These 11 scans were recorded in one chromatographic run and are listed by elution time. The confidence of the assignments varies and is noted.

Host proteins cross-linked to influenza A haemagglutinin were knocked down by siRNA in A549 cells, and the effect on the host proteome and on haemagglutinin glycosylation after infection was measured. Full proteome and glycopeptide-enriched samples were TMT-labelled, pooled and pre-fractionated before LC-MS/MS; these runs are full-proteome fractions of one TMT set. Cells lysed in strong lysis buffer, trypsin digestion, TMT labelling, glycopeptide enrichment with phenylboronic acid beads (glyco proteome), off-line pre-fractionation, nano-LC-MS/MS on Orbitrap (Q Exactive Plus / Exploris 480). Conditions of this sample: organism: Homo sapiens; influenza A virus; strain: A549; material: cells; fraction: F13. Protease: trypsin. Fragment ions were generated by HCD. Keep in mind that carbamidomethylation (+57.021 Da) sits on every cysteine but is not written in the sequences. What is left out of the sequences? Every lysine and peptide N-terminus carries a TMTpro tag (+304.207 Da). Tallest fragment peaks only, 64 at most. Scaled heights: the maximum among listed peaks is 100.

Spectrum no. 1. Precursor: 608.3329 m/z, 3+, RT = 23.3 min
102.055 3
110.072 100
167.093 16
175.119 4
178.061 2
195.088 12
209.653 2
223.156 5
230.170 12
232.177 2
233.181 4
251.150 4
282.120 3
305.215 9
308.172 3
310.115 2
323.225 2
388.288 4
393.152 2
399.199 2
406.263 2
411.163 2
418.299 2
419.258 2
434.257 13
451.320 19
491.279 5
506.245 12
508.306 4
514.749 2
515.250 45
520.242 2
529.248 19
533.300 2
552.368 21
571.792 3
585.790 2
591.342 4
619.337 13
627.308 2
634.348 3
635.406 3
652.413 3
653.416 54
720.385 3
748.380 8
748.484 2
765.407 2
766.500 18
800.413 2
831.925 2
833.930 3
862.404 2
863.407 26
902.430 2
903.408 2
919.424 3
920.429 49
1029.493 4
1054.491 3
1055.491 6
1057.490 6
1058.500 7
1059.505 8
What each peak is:
  451.320 y1 +K
  552.368 y2 +T
  653.416 y3 +T
  766.500 y4 +I
  434.257 b1 +E
  491.279 b2 +G
  619.337 b3 +Q
  748.380 b4 +E
  863.407 b5 +N(+0.98)
  920.429 b6 +G
  1057.490 b7 +H
  529.248 b7^2
  585.790 b8^2 +I
  635.406 y3-18
  748.484 y4-18
  903.408 b6-17
  520.242 b7-18^2
  627.308 b9-18^2
  406.263 a1
  591.342 a3
  720.385 a4
  1029.493 a7
  167.093 internal GH-28
  195.088 internal GH
  223.156 internal HI-28
  251.150 internal HI
  308.172 internal GHI
  310.115 internal N(+0.98)GH
  102.055 Imm-E
  110.072 Imm-H
  305.215 tag ion
  1058.500 b7+i
  1059.505 b7+2i
Possible peptides:
1. EGQEN(+0.98)GHITTK	very high, 99%
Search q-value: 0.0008

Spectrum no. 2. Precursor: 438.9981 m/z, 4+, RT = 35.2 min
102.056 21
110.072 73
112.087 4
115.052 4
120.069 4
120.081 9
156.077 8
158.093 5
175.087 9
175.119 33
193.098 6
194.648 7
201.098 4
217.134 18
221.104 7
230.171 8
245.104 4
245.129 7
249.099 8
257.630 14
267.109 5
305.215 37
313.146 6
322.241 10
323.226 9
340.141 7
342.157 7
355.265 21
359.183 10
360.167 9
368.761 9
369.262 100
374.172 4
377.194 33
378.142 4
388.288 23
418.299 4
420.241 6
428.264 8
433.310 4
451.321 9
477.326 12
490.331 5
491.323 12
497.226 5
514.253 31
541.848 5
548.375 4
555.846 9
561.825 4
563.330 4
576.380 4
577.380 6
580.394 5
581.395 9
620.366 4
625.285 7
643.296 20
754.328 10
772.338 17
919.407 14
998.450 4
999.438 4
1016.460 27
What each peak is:
  175.119 y1 +R
  377.194 y2 +W(+15.99)
  514.253 y3 +H
  257.630 y3^2
  643.296 y4 +E
  772.338 y5 +E
  919.407 y6 +F
  1016.460 y7 +P
  369.262 b1^2 +K
  491.323 b3^2 +PF
  555.846 b4^2 +E
  620.366 b5^2 +E
  158.093 y1-17
  359.183 y2-18
  360.167 y2-17
  497.226 y3-17
  625.285 y4-18
  313.146 y4-18^2
  754.328 y5-18
  998.450 y7-18
  999.438 y7-17
  217.134 internal PF-28
  245.129 internal PF
  249.099 internal EH-18
  267.109 internal EH
  340.141 internal HW(+15.99)
  374.172 internal PFE
  102.056 Imm-E
  110.072 Imm-H
  112.087 Imm-R-17
  120.081 Imm-F
  305.215 tag ion
Possible peptides:
1. KPFEEHW(+15.99)R	moderate, 75%
2. something unlisted	very low, 25%

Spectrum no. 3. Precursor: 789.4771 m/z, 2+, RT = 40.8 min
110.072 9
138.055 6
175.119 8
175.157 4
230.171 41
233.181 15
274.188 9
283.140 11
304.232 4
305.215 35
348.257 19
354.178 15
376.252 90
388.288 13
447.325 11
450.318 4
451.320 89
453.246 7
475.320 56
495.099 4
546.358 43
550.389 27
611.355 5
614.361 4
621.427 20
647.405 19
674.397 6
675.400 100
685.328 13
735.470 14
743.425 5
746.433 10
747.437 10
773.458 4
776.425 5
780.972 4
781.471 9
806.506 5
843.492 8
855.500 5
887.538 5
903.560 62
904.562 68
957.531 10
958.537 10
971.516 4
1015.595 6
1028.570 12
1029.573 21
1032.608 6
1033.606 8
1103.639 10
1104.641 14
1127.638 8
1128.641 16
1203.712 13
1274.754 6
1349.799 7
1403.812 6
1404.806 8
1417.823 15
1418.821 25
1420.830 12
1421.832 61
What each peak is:
  451.320 y1 +K
  550.389 y2 +V
  621.427 y3 +A
  735.470 y4 +N
  806.506 y5 +A
  903.560 y6 +P
  1032.608 y7 +E
  1103.639 y8 +A
  376.252 b1 +A
  475.320 b2 +V
  546.358 b3 +A
  675.400 b4 +E
  843.492 b6 +PA
  957.531 b7 +N
  1028.570 b8 +A
  1127.638 b9 +V
  348.257 a1
  447.325 a2
  647.405 a4
  780.972 precursor-17^2
  283.140 internal PAN
  354.178 internal PANA
  453.246 internal PANAV
  305.215 tag ion
  904.562 y6+i
  958.537 b7+i
Possible peptides:
1. AVAEPANAVK	very high, 99%
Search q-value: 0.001 | Cleavage: one end was not made by the enzyme

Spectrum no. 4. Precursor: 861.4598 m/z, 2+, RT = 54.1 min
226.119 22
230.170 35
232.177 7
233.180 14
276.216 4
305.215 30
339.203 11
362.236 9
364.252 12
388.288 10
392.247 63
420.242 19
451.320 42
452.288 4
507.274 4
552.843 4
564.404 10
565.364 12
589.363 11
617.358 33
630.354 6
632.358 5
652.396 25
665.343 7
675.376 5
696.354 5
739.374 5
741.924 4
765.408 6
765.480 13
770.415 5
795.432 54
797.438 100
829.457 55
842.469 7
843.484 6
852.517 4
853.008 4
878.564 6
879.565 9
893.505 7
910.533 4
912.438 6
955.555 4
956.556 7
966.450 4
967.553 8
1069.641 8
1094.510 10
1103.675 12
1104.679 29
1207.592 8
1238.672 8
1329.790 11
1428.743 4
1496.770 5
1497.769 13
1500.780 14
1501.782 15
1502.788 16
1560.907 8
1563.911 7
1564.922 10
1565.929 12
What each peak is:
  451.320 y1 +K
  564.404 y2 +L
  910.533 y4 +W(+31.99)Q
  420.242 b1 +D
  507.274 b2 +S
  665.343 b4 +GT
  893.505 y4-17
  1238.672 y8-64
  966.450 b6-64
  1094.510 b7-64
  1207.592 b8-64
  392.247 a1
  829.457 precursor-64^2
  305.215 tag ion
Possible peptides:
1. DSGTM(+15.99)W(+31.99)QLK	moderate, 75%
2. something unlisted	very low, 25%

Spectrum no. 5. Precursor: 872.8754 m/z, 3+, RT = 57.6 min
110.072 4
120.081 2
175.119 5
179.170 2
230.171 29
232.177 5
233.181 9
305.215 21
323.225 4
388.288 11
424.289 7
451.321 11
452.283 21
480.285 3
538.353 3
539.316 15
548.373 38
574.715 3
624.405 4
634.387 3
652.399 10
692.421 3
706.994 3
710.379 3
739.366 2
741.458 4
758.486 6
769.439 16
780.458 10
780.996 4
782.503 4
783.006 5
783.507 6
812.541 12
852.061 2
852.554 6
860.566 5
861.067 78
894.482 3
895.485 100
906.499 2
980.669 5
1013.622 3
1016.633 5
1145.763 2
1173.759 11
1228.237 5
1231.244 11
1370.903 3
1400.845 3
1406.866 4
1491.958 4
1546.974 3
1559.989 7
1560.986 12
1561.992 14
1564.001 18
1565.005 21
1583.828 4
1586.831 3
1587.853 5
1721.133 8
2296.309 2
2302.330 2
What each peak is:
  451.321 y1 +K
  548.373 y2 +P
  980.669 y3 +K
  706.994 y4^2 +K
  812.541 y6^2 +PN
  1721.133 y7 +P
  861.067 y7^2
  452.283 b1 +F
  539.316 b2 +S
  652.399 b3 +L
  780.458 b4 +Q
  895.485 b5 +D
  852.554 y7-17^2
  634.387 b3-18
  424.289 a1
  624.405 a3
  741.458 internal PPNK
  1173.759 internal PPNKK
  120.081 Imm-F
  305.215 tag ion
Possible peptides:
1. FSLQDPPNKKPK via the M+1 peak	very high, 99%
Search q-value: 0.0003

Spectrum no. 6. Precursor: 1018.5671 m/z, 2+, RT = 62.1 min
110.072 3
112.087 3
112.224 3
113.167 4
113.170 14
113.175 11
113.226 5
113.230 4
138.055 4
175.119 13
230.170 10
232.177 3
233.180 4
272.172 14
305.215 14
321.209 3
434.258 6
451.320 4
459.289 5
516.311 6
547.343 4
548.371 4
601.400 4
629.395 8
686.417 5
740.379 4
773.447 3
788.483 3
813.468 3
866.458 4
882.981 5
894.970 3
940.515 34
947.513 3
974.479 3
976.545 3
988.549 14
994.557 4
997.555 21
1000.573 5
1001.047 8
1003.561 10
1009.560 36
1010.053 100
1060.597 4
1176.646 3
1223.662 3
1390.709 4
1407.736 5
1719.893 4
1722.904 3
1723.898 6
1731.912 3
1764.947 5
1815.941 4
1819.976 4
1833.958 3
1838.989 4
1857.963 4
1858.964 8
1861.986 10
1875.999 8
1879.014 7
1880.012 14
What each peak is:
  175.119 y1 +R
  272.172 y2 +P
  813.468 y8
  1176.646 y11 +SLY
  1407.736 y14 +GSS
  459.289 b2 +PG
  516.311 b3 +G
  629.395 b4 +L
  686.417 b5 +G
  773.447 b6 +S
  947.513 b8 +SS
  1060.597 b9 +L
  1223.662 b10 +Y
  1764.947 b16
  882.981 b16^2
  1390.709 y14-17
  601.400 a4
  1009.560 precursor-18^2
  1010.053 precursor-17^2
  112.087 Imm-R-17
  305.215 tag ion
Possible peptides:
1. PGGLGSSSLYGLGASRPR	very high, 99%
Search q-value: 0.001

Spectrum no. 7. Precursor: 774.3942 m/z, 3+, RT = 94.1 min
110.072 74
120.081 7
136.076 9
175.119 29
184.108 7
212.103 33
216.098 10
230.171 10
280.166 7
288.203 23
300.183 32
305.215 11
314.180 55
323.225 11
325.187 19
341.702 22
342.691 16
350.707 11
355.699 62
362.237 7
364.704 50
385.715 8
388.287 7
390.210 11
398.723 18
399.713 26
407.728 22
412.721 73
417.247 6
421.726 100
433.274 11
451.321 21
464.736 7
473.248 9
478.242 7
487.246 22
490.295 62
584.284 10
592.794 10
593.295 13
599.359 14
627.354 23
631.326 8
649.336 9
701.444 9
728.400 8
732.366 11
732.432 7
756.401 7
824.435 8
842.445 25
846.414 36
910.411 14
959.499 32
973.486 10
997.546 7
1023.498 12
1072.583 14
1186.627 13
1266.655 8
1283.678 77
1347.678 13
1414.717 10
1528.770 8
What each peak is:
  175.119 y1 +R
  288.203 y2 +L
  417.247 y3 +E
  910.411 y7
  1023.498 y8 +L
  1347.678 y11 +PNL
  362.237 b1 +G
  433.274 b2 +A
  490.295 b3 +G
  627.354 b4 +H
  314.180 b4^2
  728.400 b5 +T
  364.704 b5^2
  842.445 b6 +N
  421.726 b6^2
  973.486 b7 +M
  487.246 b7^2
  592.794 b9^2 +PN
  649.336 b10^2 +L
  631.326 y5-64
  846.414 y7-64
  959.499 y8-64
  1072.583 y9-64
  1186.627 y10-64
  1283.678 y11-64
  1414.717 y12-64
  1528.770 y13-64
  355.699 b5-18^2
  824.435 b6-18
  412.721 b6-18^2
  478.242 b7-18^2
  584.284 b9-17^2
  599.359 a4
  184.108 internal PN-28
  212.103 internal PN
  216.098 internal TN
  325.187 internal PNL
  110.072 Imm-H
  305.215 tag ion
  593.295 b9^2+i
Possible peptides:
1. GAGHTNMPNLLNTM(+15.99)MELR via the M+1 peak	low, 50%
2. GAGHTNMPNLLNTMM(+15.99)ELR via the M+1 peak	low, 45%

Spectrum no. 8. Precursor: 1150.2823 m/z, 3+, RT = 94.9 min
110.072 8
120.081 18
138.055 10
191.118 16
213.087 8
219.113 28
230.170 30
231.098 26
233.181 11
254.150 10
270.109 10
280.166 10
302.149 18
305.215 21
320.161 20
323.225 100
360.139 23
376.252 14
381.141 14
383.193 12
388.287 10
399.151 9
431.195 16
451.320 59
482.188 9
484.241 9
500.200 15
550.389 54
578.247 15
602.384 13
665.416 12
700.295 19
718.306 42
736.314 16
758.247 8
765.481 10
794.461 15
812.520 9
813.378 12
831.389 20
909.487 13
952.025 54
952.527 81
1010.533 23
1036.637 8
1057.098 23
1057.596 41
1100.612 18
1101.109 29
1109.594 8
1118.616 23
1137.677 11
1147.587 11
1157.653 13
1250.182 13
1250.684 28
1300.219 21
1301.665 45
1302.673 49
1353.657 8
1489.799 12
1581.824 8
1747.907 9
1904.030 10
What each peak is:
  451.320 y1 +K
  550.389 y2 +V
  665.416 y3 +D
  794.461 y4 +E
  909.487 y5 +D
  1010.533 y6 +T
  1147.587 y7 +H
  1301.665 y9 +PG
  376.252 b1 +A
  360.139 internal TEE
  110.072 Imm-H
  120.081 Imm-F
  305.215 tag ion
  1302.673 y9+i
Possible peptides:
1. AFTEEGSIVGEISPLLSLPGHTDEDVK	moderate, 80%
2. AFTEEGTIVGEISPLPSLPGHTDEDVK via the M+2 peak	very low, 10%
3. something unlisted	very low, 10%

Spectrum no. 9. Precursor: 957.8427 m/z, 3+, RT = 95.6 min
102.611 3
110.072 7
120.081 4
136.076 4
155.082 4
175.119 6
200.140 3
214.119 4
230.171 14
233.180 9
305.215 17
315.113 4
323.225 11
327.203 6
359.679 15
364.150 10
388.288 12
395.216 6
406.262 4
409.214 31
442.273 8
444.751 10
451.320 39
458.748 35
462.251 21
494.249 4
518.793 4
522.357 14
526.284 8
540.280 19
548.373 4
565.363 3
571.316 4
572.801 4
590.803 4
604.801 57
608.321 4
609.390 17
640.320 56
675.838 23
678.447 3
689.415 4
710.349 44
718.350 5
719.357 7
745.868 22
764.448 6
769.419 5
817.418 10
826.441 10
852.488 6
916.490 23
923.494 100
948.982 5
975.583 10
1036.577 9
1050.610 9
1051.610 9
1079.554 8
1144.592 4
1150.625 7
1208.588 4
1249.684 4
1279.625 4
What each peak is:
  451.320 y1 +K
  522.357 y2 +A
  609.390 y3 +S
  769.419 y4 +C
  826.441 y5 +G
  923.494 y6 +P
  462.251 y6^2
  1036.577 y7 +L
  518.793 y7^2
  1150.625 y8 +N
  1249.684 y9 +V
  442.273 b1 +H
  571.316 b2 +E
  718.350 b3 +M(+15.99)
  359.679 b3^2
  817.418 b4 +V
  409.214 b4^2
  916.490 b5 +V
  458.748 b5^2
  1079.554 b6 +Y
  540.280 b6^2
  1208.588 b7 +E
  604.801 b7^2
  1279.625 b8 +A
  640.320 b8^2
  675.838 b9^2 +A
  719.357 b10^2 +S
  852.488 b5-64
  1144.592 b7-64
  710.349 b10-18^2
  745.868 b11-18^2
  155.082 internal PG
  214.119 internal VN
  315.113 internal PGC
  327.203 internal IVN
  364.150 internal YEA
  110.072 Imm-H
  136.076 Imm-Y
  305.215 tag ion
Possible peptides:
1. HEM(+15.99)VVYEAASAIVNLPGCSAK via the M+1 peak	very high, 99%
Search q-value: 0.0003

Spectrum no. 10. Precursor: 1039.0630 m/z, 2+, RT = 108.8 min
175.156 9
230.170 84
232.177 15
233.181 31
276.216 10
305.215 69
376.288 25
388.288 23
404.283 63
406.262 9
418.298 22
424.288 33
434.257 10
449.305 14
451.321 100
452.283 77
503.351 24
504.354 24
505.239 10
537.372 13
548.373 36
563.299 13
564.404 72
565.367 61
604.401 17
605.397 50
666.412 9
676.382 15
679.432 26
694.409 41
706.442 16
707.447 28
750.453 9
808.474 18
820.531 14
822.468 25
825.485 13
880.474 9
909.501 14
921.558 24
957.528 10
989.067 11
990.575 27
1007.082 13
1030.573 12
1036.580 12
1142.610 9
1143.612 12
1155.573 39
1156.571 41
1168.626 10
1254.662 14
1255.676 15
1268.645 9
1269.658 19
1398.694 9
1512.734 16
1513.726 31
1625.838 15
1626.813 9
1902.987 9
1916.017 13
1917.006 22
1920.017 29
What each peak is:
  451.321 y1 +K
  564.404 y2 +L
  679.432 y3 +D
  808.474 y4 +E
  921.558 y5 +I
  1036.580 y6 +D
  1254.662 y8 +SM
  452.283 b1 +F
  565.367 b2 +L
  694.409 b3 +E
  822.468 b4 +Q
  909.501 b5 +S
  1155.573 b7 +MD
  1268.645 b8 +I
  1512.734 b10 +ED
  424.288 a1
  537.372 a2
  666.412 a3
  305.215 tag ion
  1156.571 b7+i
  1255.676 y8+i
  1269.658 b8+i
  1513.726 b10+i
Possible peptides:
1. FLEQSMDIEDLK via the M+1 peak	very high, 99%
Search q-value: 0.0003

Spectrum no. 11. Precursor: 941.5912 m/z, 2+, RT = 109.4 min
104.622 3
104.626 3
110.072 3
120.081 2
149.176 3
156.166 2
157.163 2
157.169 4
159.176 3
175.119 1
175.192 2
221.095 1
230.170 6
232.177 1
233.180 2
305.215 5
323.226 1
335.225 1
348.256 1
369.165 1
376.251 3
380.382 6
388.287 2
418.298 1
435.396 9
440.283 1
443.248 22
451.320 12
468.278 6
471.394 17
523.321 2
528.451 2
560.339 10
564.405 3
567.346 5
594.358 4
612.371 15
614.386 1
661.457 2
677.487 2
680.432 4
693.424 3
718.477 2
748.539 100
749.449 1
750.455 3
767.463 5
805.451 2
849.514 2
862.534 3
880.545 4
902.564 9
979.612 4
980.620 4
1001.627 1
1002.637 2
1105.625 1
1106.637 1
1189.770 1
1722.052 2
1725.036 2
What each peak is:
  451.320 y1 +K
  564.405 y2 +L
  677.487 y3 +L
  1189.770 y8
  680.432 y10^2 +AV
  376.251 b1 +A
  523.321 b2 +F
  594.358 b3 +A
  693.424 b4 +V
  750.455 b5 +G
  849.514 b6 +V
  1106.637 b8 +QQ(+0.98)
  348.256 a1
  120.081 Imm-F
  305.215 tag ion
Possible peptides:
1. AFAVGVQQ(+0.98)VLLK	low, 50%
2. AFAVGVQ(+0.98)QVLLK	very low, 35%
3. AFAVGVQQVLLK via the M+1 peak	very low, 5%
Looks chimeric with: YVLSIVPSGPLK, 2+, precursor 941.09. Ions: b2 567.346, y3 661.457, y4 718.477, b4 767.463, b5 880.545, y6 902.564, b6 979.612, y7 1001.627